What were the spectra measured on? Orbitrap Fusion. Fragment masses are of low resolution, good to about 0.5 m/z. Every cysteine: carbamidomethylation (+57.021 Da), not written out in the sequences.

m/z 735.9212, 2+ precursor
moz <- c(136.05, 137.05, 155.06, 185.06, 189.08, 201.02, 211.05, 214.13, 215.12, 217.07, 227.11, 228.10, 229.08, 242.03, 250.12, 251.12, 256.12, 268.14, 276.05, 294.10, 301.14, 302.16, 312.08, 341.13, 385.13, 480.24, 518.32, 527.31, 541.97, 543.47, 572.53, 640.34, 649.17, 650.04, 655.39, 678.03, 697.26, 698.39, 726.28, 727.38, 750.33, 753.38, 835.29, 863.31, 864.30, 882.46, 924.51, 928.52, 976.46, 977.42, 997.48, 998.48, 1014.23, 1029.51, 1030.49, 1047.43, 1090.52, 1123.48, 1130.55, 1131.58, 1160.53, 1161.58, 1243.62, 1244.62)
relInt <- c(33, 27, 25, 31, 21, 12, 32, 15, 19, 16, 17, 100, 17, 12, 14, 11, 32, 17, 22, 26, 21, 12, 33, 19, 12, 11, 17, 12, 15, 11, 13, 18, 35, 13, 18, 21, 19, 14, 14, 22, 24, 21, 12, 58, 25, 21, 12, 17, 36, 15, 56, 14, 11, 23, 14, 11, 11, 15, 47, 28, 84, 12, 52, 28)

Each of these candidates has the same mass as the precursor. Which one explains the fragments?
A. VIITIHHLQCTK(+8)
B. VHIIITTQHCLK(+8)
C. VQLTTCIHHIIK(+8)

The answer is VQLTTCIHHIIK(+8), option C. The counts of b and y ions that match are 2 for A, 2 for B and 13 for C.

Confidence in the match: 99%
Explained peaks: 155.06 y1, 268.14 y2, 518.32 y4, 655.39 y5, 928.52 y7, 1029.51 y8, 1130.55 y9, 1243.62 y10, 228.10 b2, 341.13 b3, 1090.52 b9, 250.12 y2-H2O, 211.05 b2-NH3, 1030.49 y8 isotope, 1131.58 y9 isotope, 1244.62 y10 isotope